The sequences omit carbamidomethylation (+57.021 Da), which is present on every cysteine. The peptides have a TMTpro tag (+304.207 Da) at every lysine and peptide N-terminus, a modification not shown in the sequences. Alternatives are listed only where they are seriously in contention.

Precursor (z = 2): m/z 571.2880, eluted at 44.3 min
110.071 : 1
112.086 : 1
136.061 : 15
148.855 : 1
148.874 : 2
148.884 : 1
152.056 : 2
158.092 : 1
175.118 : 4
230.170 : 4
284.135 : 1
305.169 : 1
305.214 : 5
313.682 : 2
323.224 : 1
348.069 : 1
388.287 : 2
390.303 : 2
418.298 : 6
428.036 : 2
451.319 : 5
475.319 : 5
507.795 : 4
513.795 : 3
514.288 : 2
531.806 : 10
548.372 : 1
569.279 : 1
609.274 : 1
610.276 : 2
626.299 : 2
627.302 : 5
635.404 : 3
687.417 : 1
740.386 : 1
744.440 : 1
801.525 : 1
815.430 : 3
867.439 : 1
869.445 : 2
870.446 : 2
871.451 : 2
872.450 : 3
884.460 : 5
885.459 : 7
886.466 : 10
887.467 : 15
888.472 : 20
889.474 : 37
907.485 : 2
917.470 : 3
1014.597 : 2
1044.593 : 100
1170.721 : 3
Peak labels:
- immonium R-NH3, 112.09
- y1-NH3, 158.09
- y1, 175.12
- intact tag, 305.21
- a1, 390.30
- b1, 418.30
- b2, 475.32
- y7-H3PO4, 569.28
- y8-H3PO4, 626.30
Best match: LGPGGGGS[+79.9663]R
Probability correct: 90%
Also possible: -
Calculated monoisotopic mass: 1140.5613 Da; Backbone bonds with an ion: 3 of 8; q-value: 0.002; From protein: Transmembrane protein 11, mitochondrial (Tmem11, Q8BK08); Protein positions: 9-17; Organism: Mus musculus; Observed mass: 1140.561 Da; Order not shown by the fragments: P3-S8

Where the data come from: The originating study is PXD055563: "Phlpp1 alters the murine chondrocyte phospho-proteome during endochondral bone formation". Organism of origin: Mus musculus. Recorded for this sample: material: chondrocytes; extract: phosphopeptide enriched (Fe-NTA); fraction: 08. The digesting enzyme was trypsin. Mass spectrometer used: Orbitrap Fusion Lumos.